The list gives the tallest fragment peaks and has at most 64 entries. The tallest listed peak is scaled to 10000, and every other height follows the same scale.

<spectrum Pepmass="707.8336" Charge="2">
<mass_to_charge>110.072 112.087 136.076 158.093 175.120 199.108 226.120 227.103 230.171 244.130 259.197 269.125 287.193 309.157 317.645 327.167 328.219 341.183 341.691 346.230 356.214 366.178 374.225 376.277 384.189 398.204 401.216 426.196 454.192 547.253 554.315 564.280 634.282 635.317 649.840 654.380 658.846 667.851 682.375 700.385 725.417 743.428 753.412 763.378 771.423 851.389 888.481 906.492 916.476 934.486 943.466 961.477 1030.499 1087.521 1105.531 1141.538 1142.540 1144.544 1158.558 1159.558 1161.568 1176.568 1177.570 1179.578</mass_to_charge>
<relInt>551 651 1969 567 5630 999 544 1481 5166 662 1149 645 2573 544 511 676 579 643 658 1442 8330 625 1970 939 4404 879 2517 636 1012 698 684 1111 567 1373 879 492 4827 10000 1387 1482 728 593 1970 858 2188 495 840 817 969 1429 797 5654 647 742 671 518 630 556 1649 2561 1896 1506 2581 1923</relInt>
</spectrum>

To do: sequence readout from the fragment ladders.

Precursor m/z = 707.8336, charge = 2+, neutral mass = 1413.653 Da.

y ladder, starting at 19.018 for water plus a proton, read from the C-terminus:
y1 175.120: +156.102 = R
y3 401.216: +226.096 = a gap, perhaps E + P
y4 564.280: +163.064 = Y
y5 635.317: +71.037 = A
y6 763.378: +128.061 = Q
y8 961.477: +198.099 = a gap, perhaps P + T
From: last y ion; to: whole peptide (MH+); difference: 453.18 = a gap (residues unknown)

The b ladder begins at 1.007 (a proton) and is read from the N-terminus:
b1 287.193: +286.186 = G with the terminal +229.16
b2 454.192: +166.999 = S(+79.97)
b? 851.389: +397.197 = a gap (residues unknown)

Partial sequence: [TMT6plex]-GS[Phospho]{198.099}QAY{226.096}R.

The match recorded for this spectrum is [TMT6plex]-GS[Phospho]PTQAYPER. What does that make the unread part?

PT accounts for the 198.099 gap (calc. 198.100).
PE accounts for the 226.096 gap (calc. 226.095).
Its calculated mass is 1413.649 Da, and the precursor gives 1413.653.

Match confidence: 99%
Fragment annotation:
| m/z | ion |
|---|---|
| 112.087 | imm R-NH3 |
| 136.076 | imm Y |
| 158.093 | y1-NH3 |
| 175.120 | y1 |
| 199.108 | int. PT |
| 227.103 | int. PE |
| 230.171 | tag ion |
| 259.197 | a1 |
| 287.193 | b1 |
| 309.157 | y5-H2O(2+) |
| 327.167 | int. PTQ |
| 356.214 | b2-H3PO4 |
| 384.189 | y3-NH3 |
| 398.204 | int. PTQA |
| 401.216 | y3 |
| 426.196 | a2 |
| 454.192 | b2 |
| 547.253 | y4-NH3 |
| 554.315 | b4-H3PO4 |
| 564.280 | y4 |
| 634.282 | b4-H2O |
| 635.317 | y5 |
| 658.846 | precursor-H3PO4(2+) |
| 682.375 | b5-H3PO4 |
| 753.412 | b6-H3PO4 |
| 763.378 | y6 |
| 851.389 | b6 |
| 916.476 | b7-H3PO4 |
| 943.466 | y8-H2O |
| 961.477 | y8 |
| 1030.499 | y9-H3PO4 |